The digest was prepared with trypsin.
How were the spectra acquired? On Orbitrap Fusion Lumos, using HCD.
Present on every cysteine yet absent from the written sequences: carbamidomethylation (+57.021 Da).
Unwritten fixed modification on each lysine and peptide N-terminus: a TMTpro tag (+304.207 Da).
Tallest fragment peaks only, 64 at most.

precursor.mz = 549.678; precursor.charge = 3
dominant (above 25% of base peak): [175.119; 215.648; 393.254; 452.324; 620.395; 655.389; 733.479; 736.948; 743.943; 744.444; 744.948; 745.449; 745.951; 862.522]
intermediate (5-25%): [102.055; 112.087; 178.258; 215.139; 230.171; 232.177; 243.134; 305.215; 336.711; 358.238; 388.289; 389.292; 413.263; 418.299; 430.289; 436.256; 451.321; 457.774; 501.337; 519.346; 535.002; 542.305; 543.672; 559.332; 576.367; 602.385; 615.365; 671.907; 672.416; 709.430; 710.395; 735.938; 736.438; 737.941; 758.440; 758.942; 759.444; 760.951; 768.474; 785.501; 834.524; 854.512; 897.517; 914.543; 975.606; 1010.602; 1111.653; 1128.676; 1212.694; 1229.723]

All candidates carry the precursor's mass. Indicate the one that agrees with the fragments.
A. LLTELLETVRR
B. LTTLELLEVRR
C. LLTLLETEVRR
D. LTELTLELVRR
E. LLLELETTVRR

Option B: LTTLELLEVRR. Matched b and y ions per candidate: 7 for A, 20 for B, 8 for C, 15 for D and 7 for E.

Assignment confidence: high
Fragment matches: {"175.119": "y1", "620.395": "b3", "862.522": "b5", "393.254": "y6++", "736.948": "b10++", "655.389": "y5-NH3", "733.479": "b4", "215.648": "y3++", "672.416": "y5", "897.517": "y7-NH3", "542.305": "y4-NH3", "418.299": "b1", "768.474": "y6-NH3", "559.332": "y4", "602.385": "b3-H2O", "519.346": "b2", "430.289": "y3", "305.215": "cleaved tag", "1212.694": "y10-NH3", "975.606": "b6", "914.543": "y7", "785.501": "y6", "413.263": "y3-NH3", "615.365": "y10++", "457.774": "y7++", "1229.723": "y10", "543.672": "precursor-H2O+++", "102.055": "E immonium", "1111.653": "y9-NH3", "501.337": "b2-H2O", "112.087": "R-NH3 immonium", "1010.602": "y8-NH3", "336.711": "y5++", "1128.676": "y9", "215.139": "int(TL)", "243.134": "int(LE)", "834.524": "a5"}